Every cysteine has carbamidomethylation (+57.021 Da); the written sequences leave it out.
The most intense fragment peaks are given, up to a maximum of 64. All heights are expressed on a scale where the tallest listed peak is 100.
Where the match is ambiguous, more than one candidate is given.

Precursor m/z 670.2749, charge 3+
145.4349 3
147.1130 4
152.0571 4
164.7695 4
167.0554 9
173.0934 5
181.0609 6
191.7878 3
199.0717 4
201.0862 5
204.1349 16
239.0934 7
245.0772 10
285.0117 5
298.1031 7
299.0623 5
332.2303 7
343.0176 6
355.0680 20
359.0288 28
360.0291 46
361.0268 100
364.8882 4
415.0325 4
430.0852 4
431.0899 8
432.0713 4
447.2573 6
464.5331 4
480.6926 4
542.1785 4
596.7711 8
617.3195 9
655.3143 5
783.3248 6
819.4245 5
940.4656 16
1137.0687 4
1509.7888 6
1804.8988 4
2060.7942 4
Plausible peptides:
#1 QDAEDEEDEEDEKDKGK (confidence 0.90)
Molecular formula: C78H121N21O41
Monoisotopic mass: 2007.8029 Da
Error: -0.0 ppm
Cleavages seen: 7 of 16
From protein: Nuclear migration protein nudC (Nudc, O35685)
Location: 143-159
Protein's organism: Mus musculus
Measured neutral mass: 2007.803 Da
Residues whose order the peaks leave open: Q1-E4, D5-E7, D8-E10, D11-K13
Annotated peaks:
mz,ion
204.13,y2
596.77,y10^2
298.10,b3-NH3
332.23,y3
783.32,y13^2
447.26,y4
819.42,y7
542.18,b5-NH3
147.11,y1

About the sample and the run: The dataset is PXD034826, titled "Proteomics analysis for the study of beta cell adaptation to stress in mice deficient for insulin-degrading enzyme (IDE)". This sample is of Mus musculus origin. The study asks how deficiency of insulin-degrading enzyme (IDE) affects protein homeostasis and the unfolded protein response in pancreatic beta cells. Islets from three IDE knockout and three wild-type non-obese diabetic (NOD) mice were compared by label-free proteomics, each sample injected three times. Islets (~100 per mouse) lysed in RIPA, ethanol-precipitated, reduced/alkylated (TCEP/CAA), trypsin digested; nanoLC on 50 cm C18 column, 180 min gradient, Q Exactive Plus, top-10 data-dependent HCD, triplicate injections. Proteins were cut into peptides with trypsin. Multiply charged fragments may be listed at their singly charged m/z, since the data were charge-deconvoluted.